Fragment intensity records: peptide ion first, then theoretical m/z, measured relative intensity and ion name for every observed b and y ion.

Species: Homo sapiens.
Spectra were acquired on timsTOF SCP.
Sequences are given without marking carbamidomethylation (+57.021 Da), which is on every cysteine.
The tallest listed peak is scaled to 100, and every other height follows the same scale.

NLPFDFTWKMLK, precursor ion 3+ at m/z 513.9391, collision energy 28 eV
260.197 35 y2
391.237 94 y3
519.332 46 y4
534.781 56 y8^2
575.290 100 b9^2
608.315 89 y9^2
656.842 70 y10^2
705.412 26 y5
806.459 34 y6
953.528 31 y7
1068.555 35 y8

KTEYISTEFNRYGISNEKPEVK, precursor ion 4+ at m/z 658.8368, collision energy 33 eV
230.150 19 b2
246.181 28 y2
359.193 25 b3
365.211 26 y6^2
375.224 23 y3
422.232 33 y7^2
465.748 28 y8^2
472.277 100 y4
522.256 31 b4
522.290 23 y9^2
550.801 17 y10^2
600.372 33 y5
632.333 28 y11^2
635.340 21 b5
685.341 25 b11^2
722.372 11 b6
729.414 16 y6
767.405 26 y13^2
795.383 30 b13^2
823.420 15 b7
840.939 17 y14^2
843.457 7 y7
851.925 13 b14^2
905.460 17 y15^2
930.489 20 y8
955.984 21 y16^2
999.500 19 y17^2
1043.573 20 y9
1056.042 9 y18^2

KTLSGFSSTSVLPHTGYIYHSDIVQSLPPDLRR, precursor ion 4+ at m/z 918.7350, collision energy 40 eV
222.656 100 y3^2
230.150 60 b2
343.234 21 b3
430.266 37 b4
541.309 26 y9^2
548.288 38 b11^2
634.356 32 b6
653.356 13 b13^2
721.388 6 b7
753.437 14 y6
772.409 32 b15^2
800.920 40 b16^2
808.420 33 b8
898.476 38 y15^2
938.994 36 b18^2
953.553 23 y8
955.018 58 y16^2
1036.550 19 y17^2
1065.061 32 y18^2
1095.568 47 b11
1289.182 24 y22^2

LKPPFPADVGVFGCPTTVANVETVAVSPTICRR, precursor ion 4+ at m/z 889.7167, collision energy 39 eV
242.186 43 b2
511.787 61 b10^2
583.360 45 b5
630.348 53 y11^2
663.366 28 b13^2
744.404 100 y13^2
801.425 7 y14^2
802.435 48 y6
836.944 45 y15^2
842.432 38 b16^2
866.477 26 b8
937.002 33 y17^2
988.536 42 y8
1036.052 24 y19^2

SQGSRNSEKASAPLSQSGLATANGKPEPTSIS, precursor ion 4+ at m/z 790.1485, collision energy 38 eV
458.243 30 y9^2
487.736 72 b9^2
504.266 37 y5
516.253 29 b5
566.771 49 b11^2
602.289 83 b12^2
630.295 30 b6
636.825 27 y13^2
693.367 41 y14^2
707.358 100 b14^2
717.327 19 b7
730.362 22 y7
750.874 49 b15^2
814.903 59 b16^2
846.370 46 b8
858.419 52 b17^2
858.457 43 y8
915.478 38 y9
929.481 51 y19^2
974.465 22 b9
978.990 55 b20^2
1029.514 16 b21^2
1029.521 37 y10
1065.033 42 b22^2
1203.571 23 b12
1214.612 32 b25^2

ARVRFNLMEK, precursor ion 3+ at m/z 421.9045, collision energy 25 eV
276.155 49 y2
327.214 14 b3
372.717 100 b6^2
407.196 74 y3
429.259 77 b7^2
483.315 58 b4
494.779 77 b8^2
518.784 66 y8^2
559.300 87 b9^2
744.426 58 b6
988.551 52 b8

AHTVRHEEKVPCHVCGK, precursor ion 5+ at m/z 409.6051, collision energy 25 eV
209.103 69 b2
300.650 60 y5^2
364.165 80 y3
380.665 100 y6^2
416.215 52 b7^2
429.191 83 y7^2
463.233 41 y4
565.320 10 b5
600.292 41 y5
760.323 35 y6
831.422 88 b7